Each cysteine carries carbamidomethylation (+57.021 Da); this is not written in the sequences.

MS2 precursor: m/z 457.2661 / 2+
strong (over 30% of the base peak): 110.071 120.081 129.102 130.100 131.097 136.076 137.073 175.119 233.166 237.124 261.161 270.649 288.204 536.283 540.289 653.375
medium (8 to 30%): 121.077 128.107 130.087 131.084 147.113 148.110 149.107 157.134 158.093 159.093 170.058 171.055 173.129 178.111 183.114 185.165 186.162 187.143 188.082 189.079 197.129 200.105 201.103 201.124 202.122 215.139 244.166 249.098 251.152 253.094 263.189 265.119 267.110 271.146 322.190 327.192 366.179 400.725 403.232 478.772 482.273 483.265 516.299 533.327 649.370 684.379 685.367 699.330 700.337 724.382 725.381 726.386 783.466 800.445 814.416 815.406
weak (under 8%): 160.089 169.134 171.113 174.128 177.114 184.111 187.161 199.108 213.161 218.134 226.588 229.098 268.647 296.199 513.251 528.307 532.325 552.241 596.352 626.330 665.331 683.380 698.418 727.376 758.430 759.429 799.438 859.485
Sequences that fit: {"LFLHDIR": "firm"}
Modified residues: none
Formula: C43H68N12O10
Share of listed intensity explained: 36%
Precursor neutral mass: 912.518 Da
Order not shown by the fragments: none
Ion assignments: Imm-H 110.07; Imm-F 120.08; y1-NH3 158.09; y1 175.12; a2 233.17; b2 261.16; y4++ 270.65; y2 288.20; y5++ 327.19; int(LHD) 366.18; y6++ 400.73; y3 403.23; int(FLHD) 513.25; y4 540.29; b5 626.33; y5 653.38; y6 800.45

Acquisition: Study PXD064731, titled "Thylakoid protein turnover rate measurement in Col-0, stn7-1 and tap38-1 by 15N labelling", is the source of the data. The biological material was derived from Arabidopsis thaliana. Digestion of the proteins employed trypsin. MS/MS on Orbitrap Exploris 240, fragmentation by HCD.